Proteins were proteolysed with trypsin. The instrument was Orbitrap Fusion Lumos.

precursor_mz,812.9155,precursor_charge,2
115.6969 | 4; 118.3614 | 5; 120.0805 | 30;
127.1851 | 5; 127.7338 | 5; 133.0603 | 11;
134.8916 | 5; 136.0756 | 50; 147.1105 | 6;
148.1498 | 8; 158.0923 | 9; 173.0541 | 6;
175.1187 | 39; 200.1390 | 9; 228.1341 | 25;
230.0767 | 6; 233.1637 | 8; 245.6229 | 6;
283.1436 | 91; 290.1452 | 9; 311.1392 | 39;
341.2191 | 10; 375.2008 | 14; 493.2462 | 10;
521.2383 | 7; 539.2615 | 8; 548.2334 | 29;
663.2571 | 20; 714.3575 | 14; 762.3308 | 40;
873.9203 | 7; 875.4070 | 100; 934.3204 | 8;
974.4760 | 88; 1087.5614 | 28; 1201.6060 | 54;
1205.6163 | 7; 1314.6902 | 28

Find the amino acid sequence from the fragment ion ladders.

A precursor at m/z 812.9155 with charge 2+ means a neutral mass of 1623.816 Da.

From a start of water plus a proton (19.018), the y ions read from the C-terminal end:
y1 175.1187: +156.1009 = R
y2 290.1452: +115.0265 = D
y4 548.2334: +258.0882 = a gap consistent with E + E
y5 663.2571: +115.0237 = D
y6 762.3308: +99.0737 = V
y7 875.4070: +113.0762 = L/I
y8 974.4760: +99.0690 = V
y9 1087.5614: +113.0854 = L/I
y10 1201.6060: +114.0446 = N
y11 1314.6902: +113.0842 = L/I
Difference between MH+ and the last y ion: 310.13 = maybe F + Y; order not shown

So far the sequence reads [310.13]LNLVLVD[258.0882]DR, with masses in place of the unread parts. L is written for L/I.

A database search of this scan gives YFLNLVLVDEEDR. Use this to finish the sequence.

Gap 310.13 -> YF (310.132)
Gap 258.0882 -> EE (258.085)
Peptide mass: 1623.814 Da (calculated).

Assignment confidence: 99%
Peaks accounted for:
120.0805  immonium F
136.0756  immonium Y
158.0923  y1-NH3
175.1187  y1
200.1390  int(LN-CO)
228.1341  int(LN)
283.1436  a2
290.1452  y2
311.1392  b2
341.2191  int(LNL)
375.2008  int(FLN)
521.2383  b4-NH3
548.2334  y4
663.2571  y5
762.3308  y6
875.4070  y7
974.4760  y8
1087.5614  y9
1201.6060  y10
1314.6902  y11